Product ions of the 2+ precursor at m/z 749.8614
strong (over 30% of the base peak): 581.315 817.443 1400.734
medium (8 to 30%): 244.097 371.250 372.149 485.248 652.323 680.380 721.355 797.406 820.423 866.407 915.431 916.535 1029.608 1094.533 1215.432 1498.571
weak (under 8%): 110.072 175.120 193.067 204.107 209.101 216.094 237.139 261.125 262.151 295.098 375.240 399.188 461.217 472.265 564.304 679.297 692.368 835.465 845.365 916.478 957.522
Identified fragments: 175.120 [y1 +R], 262.151 [y2 +S], 375.240 [y3 +L], 679.297 [y5 +HS(+79.97)], 915.431 [y7 +HV], 244.097 [b2 +NE], 372.149 [b3 +Q], 721.355 [b6 +LVH], 820.423 [b7 +V], 581.315 [y5-H3PO4], 680.380 [y6-H3PO4], 817.443 [y7-H3PO4], 1029.608 [y9-H3PO4], 216.094 [a2], 110.072 [immonium H]
Plausible peptides:
#1 NEQLVHVHS(+79.97)LSR	near certain
Modifications: phosphorylation on S9
Monoisotopic mass: 1497.7089 Da
Cleavages seen: 8 of 11
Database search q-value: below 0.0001
Order taken from the database: N1-E2, L4-V5, H8-S9

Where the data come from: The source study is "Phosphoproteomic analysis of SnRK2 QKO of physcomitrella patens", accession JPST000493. Sample details: organism: Physcomitrella patens. Protein cleavage by trypsin. Acquisition instrument: TripleTOF 5600.